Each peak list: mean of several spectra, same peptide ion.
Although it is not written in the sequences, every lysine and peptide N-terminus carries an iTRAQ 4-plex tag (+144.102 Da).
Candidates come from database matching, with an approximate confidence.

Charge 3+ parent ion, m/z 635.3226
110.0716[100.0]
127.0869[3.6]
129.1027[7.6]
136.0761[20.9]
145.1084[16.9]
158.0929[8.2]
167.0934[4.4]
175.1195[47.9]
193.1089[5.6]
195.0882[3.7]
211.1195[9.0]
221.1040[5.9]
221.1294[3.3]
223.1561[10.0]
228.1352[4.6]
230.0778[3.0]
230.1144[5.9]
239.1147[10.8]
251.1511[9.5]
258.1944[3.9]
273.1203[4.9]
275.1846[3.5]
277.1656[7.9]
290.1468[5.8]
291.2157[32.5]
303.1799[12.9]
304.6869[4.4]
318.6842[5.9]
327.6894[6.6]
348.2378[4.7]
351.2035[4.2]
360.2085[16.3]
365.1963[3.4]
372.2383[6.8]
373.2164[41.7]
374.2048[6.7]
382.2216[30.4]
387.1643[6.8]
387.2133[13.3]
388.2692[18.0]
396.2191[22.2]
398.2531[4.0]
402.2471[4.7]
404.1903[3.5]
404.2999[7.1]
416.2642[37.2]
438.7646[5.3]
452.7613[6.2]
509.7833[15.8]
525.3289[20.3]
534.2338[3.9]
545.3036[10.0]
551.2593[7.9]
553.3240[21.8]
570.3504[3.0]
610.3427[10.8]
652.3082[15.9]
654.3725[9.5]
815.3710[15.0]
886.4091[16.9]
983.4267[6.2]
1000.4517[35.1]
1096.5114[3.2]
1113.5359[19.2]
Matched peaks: 175.1195 = y1 | 290.1468 = y2 | 404.1903 = y3 | 551.2593 = y4 | 652.3082 = y5 | 815.3710 = y6 | 886.4091 = y7 | 1000.4517 = y8 | 1113.5359 = y9 | 303.1799 = b2 | 416.2642 = b3 | 553.3240 = b4 | 277.1656 = b4(2+) | 654.3725 = b5 | 327.6894 = b5(2+) | 396.2191 = b6(2+) | 452.7613 = b7(2+) | 509.7833 = b8(2+) | 545.3036 = b9(2+) | 158.0929 = y1-NH3 | 273.1203 = y2-NH3 | 387.1643 = y3-NH3 | 534.2338 = y4-NH3 | 983.4267 = y8-NH3 | 1096.5114 = y9-NH3 | 398.2531 = b3-H2O | 318.6842 = b5-H2O(2+) | 387.2133 = b6-H2O(2+) | 275.1846 = a2 | 388.2692 = a3 | 525.3289 = a4 | 211.1195 = internal-HT-CO | 221.1040 = internal-HT-H2O | 223.1561 = internal-LH-CO | 228.1352 = internal-LN | 230.0778 = internal-ND | 239.1147 = internal-HT | 251.1511 = internal-LH | 365.1963 = internal-HLN | 110.0716 = Imm-H | 136.0761 = Imm-Y | 145.1084 = tag ion
First choice: GTLHTHLNAYTFNDR (confidence 0.99)
Formula: C81[13C]3H126N25[15N]O25; Intensity explained: 74%; Bonds covered: 13 of 14; Protein: Falcilysin (FLN, Q76NL8); Location: 154-168

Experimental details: Sample organism: Plasmodium falciparum. Method used for fragmentation: HCD.